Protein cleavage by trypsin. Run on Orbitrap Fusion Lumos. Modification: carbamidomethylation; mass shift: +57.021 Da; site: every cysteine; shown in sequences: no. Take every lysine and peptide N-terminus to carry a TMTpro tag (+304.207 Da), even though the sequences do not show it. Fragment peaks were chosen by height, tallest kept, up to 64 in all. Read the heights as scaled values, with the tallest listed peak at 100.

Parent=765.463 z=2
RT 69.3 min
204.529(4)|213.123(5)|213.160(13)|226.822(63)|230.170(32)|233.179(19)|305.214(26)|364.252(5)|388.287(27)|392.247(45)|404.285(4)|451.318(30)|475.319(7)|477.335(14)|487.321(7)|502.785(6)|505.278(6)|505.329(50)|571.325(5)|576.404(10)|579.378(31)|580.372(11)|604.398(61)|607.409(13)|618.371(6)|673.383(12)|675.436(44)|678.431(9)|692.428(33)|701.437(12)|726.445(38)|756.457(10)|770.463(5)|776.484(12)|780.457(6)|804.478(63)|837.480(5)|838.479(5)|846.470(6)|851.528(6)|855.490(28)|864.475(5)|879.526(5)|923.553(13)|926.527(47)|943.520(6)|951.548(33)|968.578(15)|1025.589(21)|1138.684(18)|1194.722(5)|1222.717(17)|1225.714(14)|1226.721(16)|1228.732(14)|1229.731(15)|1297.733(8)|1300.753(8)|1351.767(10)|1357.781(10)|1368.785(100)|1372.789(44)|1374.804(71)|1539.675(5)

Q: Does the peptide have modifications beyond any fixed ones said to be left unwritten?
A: Nope.

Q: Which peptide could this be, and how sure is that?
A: SIVAEFKQ (99%)

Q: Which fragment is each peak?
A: 213.160 -> int(IV) | 305.214 -> cleaved tag | 364.252 -> a(1) | 392.247 -> b(1) | 477.335 -> a(2) | 487.321 -> b(2)-H2O | 505.329 -> b(2) | 576.404 -> a(3) | 579.378 -> y(2) | 604.398 -> b(3) | 675.436 -> b(4) | 692.428 -> b(7)++ | 726.445 -> y(3) | 756.457 -> precursor-H2O++ | 776.484 -> a(5) | 780.457 -> int(AEFK) | 804.478 -> b(5) | 837.480 -> y(4)-H2O | 838.479 -> y(4)-H2O isotope | 855.490 -> y(4) | 923.553 -> a(6) | 926.527 -> y(5) | 951.548 -> b(6) | 1025.589 -> y(6) | 1138.684 -> y(7)

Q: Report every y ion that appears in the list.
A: y2, y3, y4, y5, y6 and y7.

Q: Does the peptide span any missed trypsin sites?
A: After K7; 1 in total.

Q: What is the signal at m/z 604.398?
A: The signal at m/z 604.398 is annotated b(3): the first 3 residues (SIV), charge 1+.